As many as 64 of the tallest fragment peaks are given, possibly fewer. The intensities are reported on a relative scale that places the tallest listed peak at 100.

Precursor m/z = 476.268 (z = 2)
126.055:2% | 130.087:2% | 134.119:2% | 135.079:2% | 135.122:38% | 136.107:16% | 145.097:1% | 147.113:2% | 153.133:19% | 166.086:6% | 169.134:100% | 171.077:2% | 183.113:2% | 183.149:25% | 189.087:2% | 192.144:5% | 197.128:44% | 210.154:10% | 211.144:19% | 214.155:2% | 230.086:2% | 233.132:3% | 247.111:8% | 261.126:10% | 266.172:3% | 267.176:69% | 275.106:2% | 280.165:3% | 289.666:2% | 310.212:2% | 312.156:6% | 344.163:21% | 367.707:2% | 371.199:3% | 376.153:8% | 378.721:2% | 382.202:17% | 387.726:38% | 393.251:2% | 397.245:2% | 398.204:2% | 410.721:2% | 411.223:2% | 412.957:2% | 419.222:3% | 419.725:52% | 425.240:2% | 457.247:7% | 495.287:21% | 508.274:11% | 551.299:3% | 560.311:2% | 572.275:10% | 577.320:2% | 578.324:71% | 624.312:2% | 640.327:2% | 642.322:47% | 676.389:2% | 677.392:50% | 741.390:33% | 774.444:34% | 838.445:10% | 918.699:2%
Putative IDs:
1. LPVM(ox)LDGGK(+6)	0.99
Theoretical neutral mass: 950.5202 Da
Matched intensity: 91%
Bonds covered: 8 of 8
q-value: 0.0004
Protein: Mucin-2 (Fcgbp, E9Q9C6)
Species: Mus musculus
Measured neutral mass: 950.521 Da
Explained peaks: 135.122 [y1-H2O], 136.107 [y1-NH3], 153.133 [y1], 169.134 [int. PV-CO], 183.149 [a2], 192.144 [y2-H2O], 197.128 [int. PV], 210.154 [y2], 211.144 [b2], 233.132 [int. M(ox)L-CO], 247.111 [int. VM(ox)], 261.126 [int. M(ox)L], 267.176 [y3], 310.212 [b3], 344.163 [int. PVM(ox)], 371.199 [y7++], 376.153 [int. M(ox)LD], 382.202 [y4], 387.726 [y8-CH4SO++], 393.251 [b4-CH4SO], 410.721 [y8-H2O++], 419.725 [y8++], 457.247 [b4], 495.287 [y5], 572.275 [int. PVM(ox)LD], 578.324 [y6-CH4SO], 624.312 [y6-H2O], 642.322 [y6], 677.392 [y7-CH4SO], 741.390 [y7], 774.444 [y8-CH4SO], 838.445 [y8]

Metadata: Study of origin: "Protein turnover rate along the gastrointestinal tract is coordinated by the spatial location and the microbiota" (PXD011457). Species: Mus musculus. Conditions of this sample: treatment: germ-free. Protease: trypsin. Peptide fragmentation: HCD.